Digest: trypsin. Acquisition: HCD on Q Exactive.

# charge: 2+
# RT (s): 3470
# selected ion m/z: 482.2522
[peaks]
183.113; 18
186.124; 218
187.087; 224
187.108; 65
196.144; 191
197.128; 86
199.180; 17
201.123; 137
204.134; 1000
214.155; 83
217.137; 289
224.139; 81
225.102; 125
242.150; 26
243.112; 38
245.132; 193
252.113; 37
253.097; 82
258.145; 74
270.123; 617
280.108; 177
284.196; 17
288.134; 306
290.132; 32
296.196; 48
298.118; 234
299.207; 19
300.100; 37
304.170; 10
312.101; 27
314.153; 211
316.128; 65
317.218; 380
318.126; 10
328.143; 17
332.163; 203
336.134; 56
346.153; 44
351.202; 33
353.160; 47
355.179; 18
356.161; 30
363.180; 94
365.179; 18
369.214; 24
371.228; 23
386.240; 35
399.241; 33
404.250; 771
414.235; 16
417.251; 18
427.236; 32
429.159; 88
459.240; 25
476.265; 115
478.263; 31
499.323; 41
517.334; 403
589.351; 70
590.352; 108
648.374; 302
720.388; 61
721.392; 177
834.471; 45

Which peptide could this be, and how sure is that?
EWMLSLGK, probability 0.99

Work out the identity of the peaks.
183.113 = internal LS-H2O | 186.124 = y2-H2O | 187.108 = y2-NH3 | 201.123 = internal LS | 204.134 = y2 | 217.137 = internal ML-CO | 245.132 = internal ML | 258.145 = internal SLG | 288.134 = a2 | 290.132 = internal WM-CO | 298.118 = b2-H2O | 299.207 = y3-H2O | 314.153 = internal MLS-H2O | 316.128 = b2 | 317.218 = y3 | 318.126 = internal WM | 332.163 = internal MLS | 371.228 = internal LSLG | 386.240 = y4-H2O | 404.250 = y4 | 429.159 = b3-H2O | 499.323 = y5-H2O | 517.334 = y5 | 648.374 = y6
Another precursor seems to contribute: QLMLLGMR [z=2] - 242.150 = b2 | 363.180 = y3 | 476.265 = y4 | 589.351 = y5 | 720.388 = y6